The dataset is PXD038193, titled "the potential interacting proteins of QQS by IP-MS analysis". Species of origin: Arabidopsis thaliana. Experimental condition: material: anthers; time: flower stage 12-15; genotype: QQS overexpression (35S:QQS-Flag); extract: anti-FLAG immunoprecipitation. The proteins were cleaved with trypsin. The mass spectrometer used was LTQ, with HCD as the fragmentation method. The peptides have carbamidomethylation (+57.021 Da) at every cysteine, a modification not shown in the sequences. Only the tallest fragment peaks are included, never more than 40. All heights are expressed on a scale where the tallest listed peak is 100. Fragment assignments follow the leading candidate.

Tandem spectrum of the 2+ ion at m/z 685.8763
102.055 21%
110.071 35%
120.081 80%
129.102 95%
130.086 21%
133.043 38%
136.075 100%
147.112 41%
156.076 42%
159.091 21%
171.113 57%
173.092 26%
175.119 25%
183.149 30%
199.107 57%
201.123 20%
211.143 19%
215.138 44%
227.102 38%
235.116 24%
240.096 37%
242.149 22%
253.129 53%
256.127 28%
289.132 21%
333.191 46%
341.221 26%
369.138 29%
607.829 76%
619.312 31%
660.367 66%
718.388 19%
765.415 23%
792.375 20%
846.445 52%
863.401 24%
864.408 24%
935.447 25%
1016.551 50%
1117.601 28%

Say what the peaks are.
147.112 y1 | 718.388 y6 | 846.445 y8 | 1016.551 y10 | 1117.601 y11 | 607.829 y12 2+ | 130.086 y1-NH3 | 201.123 y2-NH3 | 129.102 a2 | 242.149 internal-LGA | 256.127 internal-PTG | 341.221 internal-LGAV | 159.091 imm(W)

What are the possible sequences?
GVPTGLGAVWNTAK, probability 0.99

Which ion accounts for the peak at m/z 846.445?
The ion observed at m/z 846.445 is y8. It represents the last 8 residues (GAVWNTAK), charge 1+.

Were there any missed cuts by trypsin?
No missed sites.

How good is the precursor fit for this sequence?
Using the theoretical m/z of 685.8750, one obtains an error of +1.9 ppm.